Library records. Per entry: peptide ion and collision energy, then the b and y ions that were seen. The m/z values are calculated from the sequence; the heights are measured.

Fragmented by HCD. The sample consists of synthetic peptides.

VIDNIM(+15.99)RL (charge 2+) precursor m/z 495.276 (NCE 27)
132.102 5 y1
213.160 18 b2
288.203 3 y2
328.187 4 b3
435.238 11 y3
442.230 2 b4
445.742 4 y7++
548.323 7 y4
662.365 16 y5
777.392 100 y6
858.450 2 b7
890.476 15 y7

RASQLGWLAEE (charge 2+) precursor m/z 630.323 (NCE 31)
148.060 34 y1
277.103 22 y2
348.140 19 y3
400.214 35 b7++
443.236 8 b4
456.756 19 b8++
461.224 8 y4
492.275 11 b9++
556.320 21 b5
613.342 44 b6
799.421 100 b7
912.505 71 b8
983.542 67 b9
1112.585 19 b10

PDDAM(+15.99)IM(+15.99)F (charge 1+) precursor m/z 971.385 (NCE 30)
213.087 3 b2
313.122 18 y2
328.114 39 b3
399.151 34 b4
426.206 10 y3
546.186 100 b5
573.241 7 y4
659.271 37 b6
806.306 5 b7

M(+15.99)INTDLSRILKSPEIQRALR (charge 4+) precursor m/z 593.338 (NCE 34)
175.119 9 y1
261.127 6 b2
375.170 5 b3
378.746 6 y6++
491.793 4 y8++
535.309 7 y9++
556.341 6 y14+++
587.318 1 b10++
594.035 17 y15+++
599.357 7 y10++
632.378 14 y16+++
651.366 1 b11++
655.899 3 y11++
666.060 31 y17+++
704.075 100 y18+++
712.441 2 y12++
741.769 11 y19+++

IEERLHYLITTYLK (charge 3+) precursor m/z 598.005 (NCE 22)
147.113 26 y1
243.134 15 b2
260.197 12 y2
389.714 66 b6++
423.260 3 y3
471.246 100 b7++
507.797 14 y8++
524.308 6 y4
527.788 98 b8++
576.327 12 y9++
584.330 43 b9++
625.356 42 y5
634.854 8 b10++
641.362 6 b5
685.377 9 b11++
710.919 8 y11++
738.440 63 y6
766.909 14 b12++
775.440 40 y12++
778.421 29 b6
823.451 14 b13++
839.962 38 y13++
851.524 42 y7
941.484 3 b7
1014.587 22 y8
1054.568 2 b8

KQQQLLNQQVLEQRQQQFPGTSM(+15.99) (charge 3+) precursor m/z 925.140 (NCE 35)
166.053 30 y1
253.085 35 y2
257.161 4 b2
354.133 7 y3
385.219 2 b3
411.154 2 y4
491.277 4 b8++
508.207 100 y5
513.278 3 b4
555.307 3 b9++
626.362 9 b5
655.276 12 y6
739.446 8 b6
853.489 6 b7
981.548 3 b8
996.043 5 b16++
1060.072 10 b17++
1109.606 4 b9
1133.606 9 b18++

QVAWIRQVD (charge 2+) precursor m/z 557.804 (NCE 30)
134.045 5 y1
228.134 25 b2
233.113 5 y2
299.171 9 b3
408.722 6 y6++
485.251 2 b4
491.285 2 b8++
517.273 30 y4
630.357 50 y5
754.436 8 b6
816.436 38 y6
882.494 2 b7
887.473 100 y7
986.542 4 y8

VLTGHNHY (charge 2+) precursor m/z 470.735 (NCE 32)
182.081 7 y1
213.160 34 b2
285.625 8 y4++
314.135 11 y5++
314.207 2 b3
319.140 22 y2
364.659 28 y6++
380.198 3 b7++
421.201 14 y7++
433.183 24 y3
570.242 12 y4
627.263 31 y5
728.311 100 y6
759.390 4 b7
841.395 22 y7

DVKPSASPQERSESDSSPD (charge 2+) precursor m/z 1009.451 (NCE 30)
215.103 9 b2
231.098 100 y2
318.130 15 y3
343.198 9 b3
440.250 12 b4
598.320 13 b6
607.221 4 y6
685.352 12 b7
807.374 37 b15++
838.356 86 y16++
850.890 14 b16++
894.406 48 b17++
902.403 63 y17++
942.932 6 b18++
951.937 48 y18++
979.396 11 y9
1108.439 4 y10
1333.550 43 y12
1420.582 27 y13
1491.619 9 y14
1578.651 8 y15
1675.704 73 y16